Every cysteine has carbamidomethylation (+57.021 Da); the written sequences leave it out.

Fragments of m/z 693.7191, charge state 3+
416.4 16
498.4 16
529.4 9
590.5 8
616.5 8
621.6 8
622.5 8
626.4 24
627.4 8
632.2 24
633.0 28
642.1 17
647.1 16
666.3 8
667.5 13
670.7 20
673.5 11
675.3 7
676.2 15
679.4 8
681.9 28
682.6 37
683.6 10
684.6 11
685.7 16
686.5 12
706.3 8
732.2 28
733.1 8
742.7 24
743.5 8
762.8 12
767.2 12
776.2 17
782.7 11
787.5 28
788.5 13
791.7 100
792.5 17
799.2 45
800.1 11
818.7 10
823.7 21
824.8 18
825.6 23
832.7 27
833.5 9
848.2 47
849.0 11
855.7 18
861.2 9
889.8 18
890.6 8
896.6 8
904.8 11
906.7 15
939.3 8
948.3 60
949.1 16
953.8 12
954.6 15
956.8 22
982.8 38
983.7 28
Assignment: IASLIGLEGGHMIGNSLGALR (99%)
Molecular formula: C90H155N27O27S
Calculated monoisotopic mass: 2078.1306 Da
Backbone bonds with an ion: 14 of 20
Neutral mass: 2078.135 Da
Residues whose order the peaks leave open: I1-A2, G6-L7, G9-M12, L20-R21
What each peak is: {"416.4": "y4", "529.4": "y5 +L", "616.5": "y6 +S", "787.5": "y8 +GN", "642.1": "y13^2", "706.3": "y14^2 +E", "791.7": "y16^2 +GL", "848.2": "y17^2 +I", "904.8": "y18^2 +L", "948.3": "y19^2 +S", "498.4": "b5", "590.5": "b12^2", "647.1": "b13^2 +I", "675.3": "b14^2 +G", "776.2": "b16^2 +NS", "832.7": "b17^2 +L", "861.2": "b18^2 +G", "896.6": "b19^2 +A", "788.5": "y8 iso1"}

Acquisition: The analysed material came from Magallana gigas. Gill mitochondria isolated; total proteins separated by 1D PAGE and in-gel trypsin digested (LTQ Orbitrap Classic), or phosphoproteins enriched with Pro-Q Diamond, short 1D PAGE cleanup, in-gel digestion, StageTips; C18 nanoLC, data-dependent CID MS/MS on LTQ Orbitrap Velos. Sample details: material: gill mitochondria; extract: phosphoprotein-enriched mitochondrial proteins. Protein cleavage by trypsin. How were the ions fragmented? By CID. Fragment m/z values are accurate only to about 0.5.